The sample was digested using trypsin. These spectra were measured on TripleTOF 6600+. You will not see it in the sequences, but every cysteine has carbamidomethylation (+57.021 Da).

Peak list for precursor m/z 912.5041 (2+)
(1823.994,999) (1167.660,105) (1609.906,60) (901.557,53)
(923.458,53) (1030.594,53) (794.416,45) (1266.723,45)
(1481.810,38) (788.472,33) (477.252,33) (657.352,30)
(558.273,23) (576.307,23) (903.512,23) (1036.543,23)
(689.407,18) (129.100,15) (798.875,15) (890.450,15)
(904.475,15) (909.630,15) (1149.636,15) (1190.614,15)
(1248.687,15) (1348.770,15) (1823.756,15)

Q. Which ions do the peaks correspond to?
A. 576.307 [y6] | 657.352 [b6] | 689.407 [y7] | 788.472 [y8] | 794.416 [b7] | 901.557 [y9] | 903.512 [precursor-H2O++] | 923.458 [b8] | 1030.594 [y10] | 1036.543 [b9] | 1149.636 [y11-H2O] | 1167.660 [y11] | 1248.687 [b11] | 1266.723 [y12] | 1481.810 [y14] | 1609.906 [y15] | 1823.994 [precursor]

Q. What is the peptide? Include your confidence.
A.
1. VDKSQVHEIVLVGGSTR: 0.99

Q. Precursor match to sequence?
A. Computed m/z 912.5023, giving +1.9 ppm error.

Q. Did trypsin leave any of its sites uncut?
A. The chain stayed uncut after K3, which makes 1.

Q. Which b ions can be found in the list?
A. b6, b7, b8, b9 and b11.

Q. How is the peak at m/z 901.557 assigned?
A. The peak at m/z 901.557 belongs to y9, i.e. the last 9 residues (IVLVGGSTR), charge 1+.